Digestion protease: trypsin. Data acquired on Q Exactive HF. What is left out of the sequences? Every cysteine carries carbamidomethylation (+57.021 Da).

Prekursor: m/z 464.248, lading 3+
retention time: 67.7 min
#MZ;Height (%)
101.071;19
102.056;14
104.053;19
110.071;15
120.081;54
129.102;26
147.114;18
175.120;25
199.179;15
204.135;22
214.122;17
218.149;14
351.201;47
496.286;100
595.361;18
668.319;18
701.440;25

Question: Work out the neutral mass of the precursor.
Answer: 1389.722 Da, calculated as (m/z − 1.00728) × 3.

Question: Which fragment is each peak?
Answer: [(147.114, "y1 +K"), (204.135, "y2 +G"), (351.201, "y3 +F"), (668.319, "y5 +MW"), (496.286, "b4"), (595.361, "b5 +V"), (129.102, "y1-H2O"), (175.120, "b3-H2O++"), (101.071, "immonium Q"), (102.056, "immonium E"), (104.053, "immonium M"), (120.081, "immonium F")]

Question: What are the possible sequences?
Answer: RPLEVQMWFGK [near certain]